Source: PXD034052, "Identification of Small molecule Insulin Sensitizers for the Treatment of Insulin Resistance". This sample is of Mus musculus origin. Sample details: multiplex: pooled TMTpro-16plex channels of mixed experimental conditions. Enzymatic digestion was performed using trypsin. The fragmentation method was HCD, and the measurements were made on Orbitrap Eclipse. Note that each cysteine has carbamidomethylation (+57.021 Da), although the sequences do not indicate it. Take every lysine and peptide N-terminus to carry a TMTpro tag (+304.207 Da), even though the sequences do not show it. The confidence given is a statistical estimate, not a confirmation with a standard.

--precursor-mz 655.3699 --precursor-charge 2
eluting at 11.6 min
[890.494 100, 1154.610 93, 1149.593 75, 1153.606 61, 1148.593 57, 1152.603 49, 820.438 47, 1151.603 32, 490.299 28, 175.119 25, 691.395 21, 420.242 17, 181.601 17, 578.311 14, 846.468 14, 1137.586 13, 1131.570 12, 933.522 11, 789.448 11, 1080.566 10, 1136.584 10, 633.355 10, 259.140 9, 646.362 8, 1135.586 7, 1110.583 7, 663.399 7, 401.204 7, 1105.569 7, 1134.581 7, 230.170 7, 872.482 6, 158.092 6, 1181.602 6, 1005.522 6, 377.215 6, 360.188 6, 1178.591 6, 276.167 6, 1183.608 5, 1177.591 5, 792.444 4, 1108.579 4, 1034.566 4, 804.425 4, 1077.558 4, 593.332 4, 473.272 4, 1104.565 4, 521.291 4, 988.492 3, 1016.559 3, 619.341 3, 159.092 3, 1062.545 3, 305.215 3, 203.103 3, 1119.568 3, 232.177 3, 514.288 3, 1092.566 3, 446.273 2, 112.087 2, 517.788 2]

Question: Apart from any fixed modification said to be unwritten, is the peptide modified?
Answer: No reportable modification.

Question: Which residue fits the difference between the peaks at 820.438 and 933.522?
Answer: Between the peaks lies a gap of 113.084, matching leucine or isoleucine (L/I), for which the residue mass is 113.084.

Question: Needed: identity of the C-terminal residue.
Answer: Residue: arginine (R).

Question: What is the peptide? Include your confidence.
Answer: DTGLEITTR
ID confidence: 0.99

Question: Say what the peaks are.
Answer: immonium R-NH3 = 112.087, y1-NH3 = 158.092, y1 = 175.119, y2-NH3 = 259.140, y2 = 276.167, whole tag = 305.215, y3-NH3 = 360.188, y3 = 377.215, int(TGLE) = 401.204, b1 = 420.242, y4-NH3 = 473.272, y4 = 490.299, b2 = 521.291, b3 = 578.311, y5 = 619.341, prec-H2O++ = 646.362, a4 = 663.399, b4 = 691.395, y7 = 789.448, a5 = 792.444, b5 = 820.438, y8-H2O = 872.482, y8 = 890.494, b6 = 933.522, b7-H2O = 1016.559, b7 = 1034.566

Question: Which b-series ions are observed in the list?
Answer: b1, b2, b3, b4, b5, b6 and b7.

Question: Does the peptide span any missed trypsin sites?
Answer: Zero missed sites.